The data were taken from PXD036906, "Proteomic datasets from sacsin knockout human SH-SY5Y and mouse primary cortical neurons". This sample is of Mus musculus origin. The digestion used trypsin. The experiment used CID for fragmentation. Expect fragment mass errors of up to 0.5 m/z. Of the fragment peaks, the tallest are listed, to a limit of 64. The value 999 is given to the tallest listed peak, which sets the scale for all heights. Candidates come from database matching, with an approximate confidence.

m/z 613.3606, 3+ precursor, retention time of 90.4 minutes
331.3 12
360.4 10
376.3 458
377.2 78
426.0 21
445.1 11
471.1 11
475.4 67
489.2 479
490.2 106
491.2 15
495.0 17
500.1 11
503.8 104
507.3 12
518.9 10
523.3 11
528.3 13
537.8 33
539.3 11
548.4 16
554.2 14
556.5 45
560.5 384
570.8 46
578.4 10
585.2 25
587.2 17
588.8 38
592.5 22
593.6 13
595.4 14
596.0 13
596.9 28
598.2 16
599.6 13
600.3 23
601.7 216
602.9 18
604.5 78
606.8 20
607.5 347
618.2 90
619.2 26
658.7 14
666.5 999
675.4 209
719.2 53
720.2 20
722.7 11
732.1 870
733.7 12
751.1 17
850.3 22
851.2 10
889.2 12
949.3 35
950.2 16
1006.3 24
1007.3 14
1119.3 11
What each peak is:
- y1, 376.3
- y2, 489.2
- y3, 618.2
- y4, 719.2
- b6, 850.3
- b7, 949.3
- b7(2+), 475.4
- b8, 1006.3
- b8(2+), 503.8
- b9(2+), 560.5
- b11(2+), 675.4
- b12(2+), 732.1
- b10-H2O(2+), 601.7
- b11-H2O(2+), 666.5
- parent-H2O(3+), 607.5
- y1 13C, 377.2
- y2 13C, 490.2
- y3 13C, 619.2
- y4 13C, 720.2
- b6 13C, 851.2
- b7 13C, 950.2
- b8 13C, 1007.3
Call: [TMT6plex]-SSFAEVVGLTELK[TMT6plex] (confident, 99%)
Precursor error: -0.2 ppm | Protein match: Protocadherin Fat 3 (Fat3, Q8BNA6) | Residues: 4002-4014 | Organism: Mus musculus | Observed mass: 1837.060 Da | Order not shown by the fragments: S1-V6